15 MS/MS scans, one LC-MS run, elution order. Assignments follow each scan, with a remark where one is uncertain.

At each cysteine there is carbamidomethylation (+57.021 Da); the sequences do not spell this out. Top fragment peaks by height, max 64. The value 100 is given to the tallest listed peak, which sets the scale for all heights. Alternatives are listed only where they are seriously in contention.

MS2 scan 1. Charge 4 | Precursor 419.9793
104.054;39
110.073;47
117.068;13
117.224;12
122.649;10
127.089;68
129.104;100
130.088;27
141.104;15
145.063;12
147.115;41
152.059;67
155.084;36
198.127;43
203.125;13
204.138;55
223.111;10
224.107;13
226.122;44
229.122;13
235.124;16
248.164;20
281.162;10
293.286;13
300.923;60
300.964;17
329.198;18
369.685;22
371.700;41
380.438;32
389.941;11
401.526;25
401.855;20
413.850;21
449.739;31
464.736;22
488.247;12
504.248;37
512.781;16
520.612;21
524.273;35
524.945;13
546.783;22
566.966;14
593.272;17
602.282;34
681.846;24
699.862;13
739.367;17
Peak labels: none
Ranked matches: unknown

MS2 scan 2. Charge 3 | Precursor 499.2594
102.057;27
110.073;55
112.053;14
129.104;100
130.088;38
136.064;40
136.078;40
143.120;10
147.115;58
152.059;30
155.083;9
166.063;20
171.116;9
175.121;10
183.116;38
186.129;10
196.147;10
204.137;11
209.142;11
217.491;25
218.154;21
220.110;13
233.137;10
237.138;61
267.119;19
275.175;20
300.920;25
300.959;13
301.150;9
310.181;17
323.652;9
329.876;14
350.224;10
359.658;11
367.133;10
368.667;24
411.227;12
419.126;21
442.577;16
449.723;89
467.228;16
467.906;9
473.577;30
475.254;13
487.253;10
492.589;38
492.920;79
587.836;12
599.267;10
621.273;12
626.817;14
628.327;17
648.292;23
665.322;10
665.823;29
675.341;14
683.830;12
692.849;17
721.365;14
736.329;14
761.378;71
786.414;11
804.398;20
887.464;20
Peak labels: none
Ranked matches: unassigned

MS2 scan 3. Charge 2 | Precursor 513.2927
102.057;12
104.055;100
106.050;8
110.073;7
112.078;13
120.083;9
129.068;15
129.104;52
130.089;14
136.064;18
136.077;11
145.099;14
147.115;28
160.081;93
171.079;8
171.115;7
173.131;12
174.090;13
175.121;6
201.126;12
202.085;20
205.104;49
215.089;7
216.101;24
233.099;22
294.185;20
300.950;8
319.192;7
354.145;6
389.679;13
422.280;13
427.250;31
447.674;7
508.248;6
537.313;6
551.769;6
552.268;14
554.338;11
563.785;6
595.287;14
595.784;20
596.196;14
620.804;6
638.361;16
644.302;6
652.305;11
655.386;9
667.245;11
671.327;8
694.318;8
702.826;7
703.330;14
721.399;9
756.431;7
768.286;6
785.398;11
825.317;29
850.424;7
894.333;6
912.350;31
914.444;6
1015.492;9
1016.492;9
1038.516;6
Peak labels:
| m/z | ion |
|---|---|
| 147.115 | y1 +K |
| 554.338 | y6 |
| 655.386 | y7 +T |
| 756.431 | y8 +T |
| 427.250 | y9^2 +P |
| 129.104 | y1-H2O |
| 130.089 | y1-NH3 |
| 537.313 | y6-NH3 |
| 638.361 | y7-NH3 |
| 319.192 | y7-H2O^2 |
| 145.099 | a2 |
Ranked matches:
- TAPTTPAAAPK (90%)
PTMs: none; Mass error: +15.1 ppm
Likely also present: MTNSSTEM[Oxidation]TDKFK (3+, m/z 512.57): b2 233.099, y2 294.185, y3 422.280, y6 785.398, y7 914.444, y8 1015.492

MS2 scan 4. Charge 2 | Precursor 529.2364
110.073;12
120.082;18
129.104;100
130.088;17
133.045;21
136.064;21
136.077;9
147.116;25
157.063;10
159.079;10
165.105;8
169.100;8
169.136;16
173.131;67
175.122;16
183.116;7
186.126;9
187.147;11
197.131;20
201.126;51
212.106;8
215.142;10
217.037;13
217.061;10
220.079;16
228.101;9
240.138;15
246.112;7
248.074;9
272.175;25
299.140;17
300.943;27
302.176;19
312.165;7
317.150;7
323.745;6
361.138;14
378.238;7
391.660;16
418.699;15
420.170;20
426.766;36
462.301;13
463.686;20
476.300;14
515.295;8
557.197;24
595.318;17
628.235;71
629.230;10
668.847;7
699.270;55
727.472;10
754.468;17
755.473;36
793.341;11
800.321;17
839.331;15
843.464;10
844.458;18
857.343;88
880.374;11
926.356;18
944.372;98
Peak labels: none
Ranked matches: unassigned

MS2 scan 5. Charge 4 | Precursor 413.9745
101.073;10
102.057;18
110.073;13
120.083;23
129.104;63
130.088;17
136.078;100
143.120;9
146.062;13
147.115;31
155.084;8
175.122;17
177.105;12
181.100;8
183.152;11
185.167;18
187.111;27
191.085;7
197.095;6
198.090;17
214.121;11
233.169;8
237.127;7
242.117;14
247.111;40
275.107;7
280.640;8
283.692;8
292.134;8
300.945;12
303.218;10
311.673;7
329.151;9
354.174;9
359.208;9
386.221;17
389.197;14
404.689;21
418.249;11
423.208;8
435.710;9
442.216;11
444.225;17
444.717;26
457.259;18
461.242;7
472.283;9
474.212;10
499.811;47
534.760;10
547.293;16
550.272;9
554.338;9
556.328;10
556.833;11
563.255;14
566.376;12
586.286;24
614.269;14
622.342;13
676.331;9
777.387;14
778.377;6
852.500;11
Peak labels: none
Ranked matches: no peptide assigned

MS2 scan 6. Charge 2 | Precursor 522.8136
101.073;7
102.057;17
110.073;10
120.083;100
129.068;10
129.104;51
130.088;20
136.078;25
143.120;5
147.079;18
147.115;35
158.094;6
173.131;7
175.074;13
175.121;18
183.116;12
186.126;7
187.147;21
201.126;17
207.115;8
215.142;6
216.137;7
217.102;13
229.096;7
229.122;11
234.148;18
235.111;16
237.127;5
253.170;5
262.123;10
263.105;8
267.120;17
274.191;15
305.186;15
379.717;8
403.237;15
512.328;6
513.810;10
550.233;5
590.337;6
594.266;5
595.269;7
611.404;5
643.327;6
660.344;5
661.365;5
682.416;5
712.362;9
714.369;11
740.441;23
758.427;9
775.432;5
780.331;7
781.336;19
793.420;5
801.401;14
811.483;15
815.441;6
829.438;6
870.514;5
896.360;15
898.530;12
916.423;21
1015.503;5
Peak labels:
| m/z | ion |
|---|---|
| 147.115 | y1 +K |
| 234.148 | y2 +S |
| 305.186 | y3 +A |
| 775.432 | y7 |
| 512.328 | b4 |
| 740.441 | b6 +VE |
| 811.483 | b7 +A |
| 129.104 | y1-H2O |
| 130.088 | y1-NH3 |
| 216.137 | y2-H2O |
| 253.170 | b2-NH3 |
| 513.810 | parent-H2O^2 |
| 102.057 | immonium E |
Ranked matches:
- LRLEVEASK (90%)
PTMs: none; Mass error: +14.5 ppm; Organism: Brochothrix thermosphacta

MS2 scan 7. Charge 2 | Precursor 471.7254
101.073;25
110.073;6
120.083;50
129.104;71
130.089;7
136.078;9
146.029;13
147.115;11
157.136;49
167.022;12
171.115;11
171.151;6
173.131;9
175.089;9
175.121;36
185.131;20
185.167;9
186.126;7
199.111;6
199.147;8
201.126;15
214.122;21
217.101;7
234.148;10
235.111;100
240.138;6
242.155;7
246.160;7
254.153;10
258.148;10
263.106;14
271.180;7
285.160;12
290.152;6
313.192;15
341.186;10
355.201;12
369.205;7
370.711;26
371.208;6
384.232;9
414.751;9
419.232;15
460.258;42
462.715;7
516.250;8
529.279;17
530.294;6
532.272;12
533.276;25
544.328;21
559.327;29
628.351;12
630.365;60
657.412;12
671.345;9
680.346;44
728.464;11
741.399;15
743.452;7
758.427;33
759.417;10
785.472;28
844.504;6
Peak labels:
| m/z | ion |
|---|---|
| 147.115 | y1 +K |
| 234.148 | y2 +S |
| 419.232 | y4 +GQ |
| 533.276 | y5 +N |
| 680.346 | y6 +F |
| 263.106 | b2 +DF |
| 129.104 | y1-H2O |
| 130.089 | y1-NH3 |
| 516.250 | y5-NH3 |
| 235.111 | a2 |
| 101.073 | immonium Q |
| 120.083 | immonium F |
Ranked matches:
- DFFNGQSK (90%)
PTMs: none; Mass error: +12.7 ppm
Likely also present: ALQAVGLDR (2+, m/z 471.78): y1 175.121, b2 185.131, y2 290.152, b3 313.192, b4 384.232, y4 460.258, y5 559.327, y6 630.365, y7 758.427

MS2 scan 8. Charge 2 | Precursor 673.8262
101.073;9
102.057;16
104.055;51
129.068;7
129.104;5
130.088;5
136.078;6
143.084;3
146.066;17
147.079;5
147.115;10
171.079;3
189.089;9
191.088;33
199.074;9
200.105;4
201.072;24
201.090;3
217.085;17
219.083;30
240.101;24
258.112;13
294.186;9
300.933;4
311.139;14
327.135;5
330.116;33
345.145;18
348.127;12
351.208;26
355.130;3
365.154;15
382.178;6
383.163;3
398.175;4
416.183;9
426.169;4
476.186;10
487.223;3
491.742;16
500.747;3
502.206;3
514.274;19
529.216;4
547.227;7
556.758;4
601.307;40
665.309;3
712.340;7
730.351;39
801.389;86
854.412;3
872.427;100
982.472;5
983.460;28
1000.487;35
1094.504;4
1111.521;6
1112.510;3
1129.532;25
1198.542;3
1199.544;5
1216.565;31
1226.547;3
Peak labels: none
Ranked matches: not identified

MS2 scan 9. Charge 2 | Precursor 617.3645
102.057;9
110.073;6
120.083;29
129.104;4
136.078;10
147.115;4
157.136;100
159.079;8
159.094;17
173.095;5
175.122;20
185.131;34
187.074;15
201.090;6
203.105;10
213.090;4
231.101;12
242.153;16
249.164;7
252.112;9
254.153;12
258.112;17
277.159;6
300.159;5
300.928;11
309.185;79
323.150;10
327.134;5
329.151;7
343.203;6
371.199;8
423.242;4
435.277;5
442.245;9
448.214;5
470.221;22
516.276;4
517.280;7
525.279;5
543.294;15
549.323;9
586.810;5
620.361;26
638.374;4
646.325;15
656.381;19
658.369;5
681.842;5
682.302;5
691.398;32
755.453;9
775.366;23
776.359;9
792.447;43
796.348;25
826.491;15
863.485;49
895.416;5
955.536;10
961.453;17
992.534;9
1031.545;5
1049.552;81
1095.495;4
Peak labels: none
Ranked matches: no peptide assigned

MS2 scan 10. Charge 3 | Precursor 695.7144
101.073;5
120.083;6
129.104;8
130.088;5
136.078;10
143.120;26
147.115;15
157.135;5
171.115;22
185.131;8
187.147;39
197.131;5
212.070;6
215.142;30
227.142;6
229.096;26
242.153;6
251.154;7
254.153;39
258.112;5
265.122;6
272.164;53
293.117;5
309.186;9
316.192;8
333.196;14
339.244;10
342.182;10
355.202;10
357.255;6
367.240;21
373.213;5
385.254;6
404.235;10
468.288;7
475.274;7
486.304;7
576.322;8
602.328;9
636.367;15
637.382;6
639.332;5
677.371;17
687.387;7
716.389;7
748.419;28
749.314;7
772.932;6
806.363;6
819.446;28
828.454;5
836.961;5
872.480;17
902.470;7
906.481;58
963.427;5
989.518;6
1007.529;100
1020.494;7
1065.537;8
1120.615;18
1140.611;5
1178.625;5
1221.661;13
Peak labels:
| m/z | ion |
|---|---|
| 636.367 | y5 |
| 716.389 | y11^2 |
| 772.932 | y12^2 +I |
| 836.961 | y13^2 +Q |
| 872.480 | y14^2 +A |
| 229.096 | b2 +NN |
| 342.182 | b3 +I |
| 828.454 | y13-NH3^2 |
| 212.070 | b2-NH3 |
| 101.073 | immonium Q |
| 136.078 | immonium Y |
Ranked matches:
- NNIAQIYNNYLKPINHR (90%)
PTMs: none; Mass error: +14.3 ppm; Organism: Brochothrix thermosphacta
Likely also present: GITITSAATTAAWK (2+, m/z 696.39): y1 147.115, b2 171.115, b3 272.164, y2 333.196, y3 404.235, y4 475.274, y5 576.322, y6 677.371, y8 819.446, y9 906.481, y10 1007.529, y11 1120.615, y12 1221.661

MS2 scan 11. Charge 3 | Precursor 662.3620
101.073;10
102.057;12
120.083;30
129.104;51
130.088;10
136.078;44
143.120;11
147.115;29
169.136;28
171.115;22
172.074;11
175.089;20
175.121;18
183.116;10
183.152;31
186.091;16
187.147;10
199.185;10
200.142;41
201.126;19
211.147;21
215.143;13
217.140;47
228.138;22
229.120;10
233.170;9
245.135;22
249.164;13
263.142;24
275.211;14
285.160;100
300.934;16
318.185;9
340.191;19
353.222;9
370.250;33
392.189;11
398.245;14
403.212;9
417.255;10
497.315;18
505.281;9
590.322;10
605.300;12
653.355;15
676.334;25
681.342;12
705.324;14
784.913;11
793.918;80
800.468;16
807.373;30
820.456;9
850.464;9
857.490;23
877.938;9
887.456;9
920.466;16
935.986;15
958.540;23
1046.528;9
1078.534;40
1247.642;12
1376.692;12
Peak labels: none
Ranked matches: unknown

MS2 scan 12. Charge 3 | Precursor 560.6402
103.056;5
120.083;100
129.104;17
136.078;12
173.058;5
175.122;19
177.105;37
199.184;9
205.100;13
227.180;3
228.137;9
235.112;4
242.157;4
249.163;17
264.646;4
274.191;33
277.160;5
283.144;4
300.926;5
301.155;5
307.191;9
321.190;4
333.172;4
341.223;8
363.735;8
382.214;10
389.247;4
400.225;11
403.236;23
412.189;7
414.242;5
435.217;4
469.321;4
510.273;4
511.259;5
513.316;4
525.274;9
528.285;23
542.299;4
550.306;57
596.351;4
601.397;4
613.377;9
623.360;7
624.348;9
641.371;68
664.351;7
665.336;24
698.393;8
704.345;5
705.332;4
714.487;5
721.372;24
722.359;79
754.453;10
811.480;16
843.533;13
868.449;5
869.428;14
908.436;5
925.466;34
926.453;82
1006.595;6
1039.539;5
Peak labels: none
Ranked matches: no peptide assigned

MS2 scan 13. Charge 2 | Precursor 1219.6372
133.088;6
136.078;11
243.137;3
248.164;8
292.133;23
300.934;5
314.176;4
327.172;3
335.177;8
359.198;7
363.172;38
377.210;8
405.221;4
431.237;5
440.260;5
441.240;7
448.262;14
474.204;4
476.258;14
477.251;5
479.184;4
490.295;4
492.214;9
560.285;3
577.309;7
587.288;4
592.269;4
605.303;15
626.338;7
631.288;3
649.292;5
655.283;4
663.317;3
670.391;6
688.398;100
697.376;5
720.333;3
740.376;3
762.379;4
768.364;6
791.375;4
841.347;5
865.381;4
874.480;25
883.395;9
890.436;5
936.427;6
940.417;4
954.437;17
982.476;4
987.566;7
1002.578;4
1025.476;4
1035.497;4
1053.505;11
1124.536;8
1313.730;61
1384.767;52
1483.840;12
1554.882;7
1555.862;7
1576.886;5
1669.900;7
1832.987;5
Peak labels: none
Ranked matches: no confident match

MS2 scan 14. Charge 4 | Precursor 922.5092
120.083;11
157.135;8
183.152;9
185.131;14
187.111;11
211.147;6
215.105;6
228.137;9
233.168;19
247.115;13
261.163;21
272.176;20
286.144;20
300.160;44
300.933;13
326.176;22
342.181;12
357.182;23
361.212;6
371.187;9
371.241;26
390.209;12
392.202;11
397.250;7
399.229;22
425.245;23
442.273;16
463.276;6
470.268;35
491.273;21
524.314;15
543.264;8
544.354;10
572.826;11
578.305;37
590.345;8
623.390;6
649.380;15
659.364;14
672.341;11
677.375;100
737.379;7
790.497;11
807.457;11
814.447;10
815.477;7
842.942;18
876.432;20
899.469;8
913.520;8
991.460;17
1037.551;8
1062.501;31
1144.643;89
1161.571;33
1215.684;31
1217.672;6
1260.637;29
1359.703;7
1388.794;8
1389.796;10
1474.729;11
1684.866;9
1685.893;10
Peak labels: none
Ranked matches: none found

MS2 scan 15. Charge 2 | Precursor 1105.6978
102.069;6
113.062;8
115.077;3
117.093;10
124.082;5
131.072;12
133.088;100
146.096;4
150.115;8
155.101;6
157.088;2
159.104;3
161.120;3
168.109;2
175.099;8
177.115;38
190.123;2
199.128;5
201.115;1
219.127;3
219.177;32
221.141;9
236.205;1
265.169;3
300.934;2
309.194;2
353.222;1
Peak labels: none
Ranked matches: unassigned

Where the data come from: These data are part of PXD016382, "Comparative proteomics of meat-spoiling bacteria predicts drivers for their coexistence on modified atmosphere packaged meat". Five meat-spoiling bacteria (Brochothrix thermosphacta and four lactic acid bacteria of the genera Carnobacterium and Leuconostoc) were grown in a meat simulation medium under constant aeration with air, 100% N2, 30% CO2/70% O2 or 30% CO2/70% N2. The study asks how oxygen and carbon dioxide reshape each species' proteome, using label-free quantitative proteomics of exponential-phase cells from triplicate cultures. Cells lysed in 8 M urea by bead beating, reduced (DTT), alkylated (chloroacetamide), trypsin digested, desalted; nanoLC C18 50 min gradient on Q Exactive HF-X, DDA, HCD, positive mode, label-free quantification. Conditions of this sample: material: bacterial cells; medium: meat simulation medium; time: exponential growth phase. Protein cleavage by trypsin. Which instrument and fragmentation? Q Exactive HF-X and HCD.